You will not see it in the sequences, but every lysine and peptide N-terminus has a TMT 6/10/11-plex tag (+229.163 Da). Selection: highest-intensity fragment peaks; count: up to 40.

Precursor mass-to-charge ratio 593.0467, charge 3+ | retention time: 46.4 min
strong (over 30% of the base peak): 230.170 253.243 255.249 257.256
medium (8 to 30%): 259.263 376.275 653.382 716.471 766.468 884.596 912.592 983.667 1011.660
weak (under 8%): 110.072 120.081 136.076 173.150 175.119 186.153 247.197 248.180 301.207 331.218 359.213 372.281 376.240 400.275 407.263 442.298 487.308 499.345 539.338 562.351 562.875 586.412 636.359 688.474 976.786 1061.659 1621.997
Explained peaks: 136.08 imm(Y); 230.17 cleaved tag; 331.22 a1; 359.21 b1; 376.28 y1; 407.26 b3++; 539.34 y2; 562.88 b6++; 636.36 y3-NH3; 653.38 y3; 688.47 a2; 716.47 b2; 766.47 y4; 884.60 a4; 912.59 b4; 983.67 a5; 1011.66 b5; 1061.66 y7
Hits:
  EKPVVLNYK 0.99
PTMs: only the fixed ones; Mass error: +3.6 ppm; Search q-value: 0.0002; Source protein: 3-oxo-5-alpha-steroid 4-dehydrogenase C-terminal domain-containing protein (KIW84_020726, A0A9D4Y6G0); Species: Pisum sativum; Residues whose order the peaks leave open: none

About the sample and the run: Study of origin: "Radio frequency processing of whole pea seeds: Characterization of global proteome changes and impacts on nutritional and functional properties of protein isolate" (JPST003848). Organism of origin: Lathyrus oleraceus subsp. oleraceus. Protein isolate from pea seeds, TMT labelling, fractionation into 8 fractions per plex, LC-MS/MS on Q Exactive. Sample conditions: material: seed protein isolate. The digest was prepared with trypsin. Measurements were performed with Q Exactive as the instrument.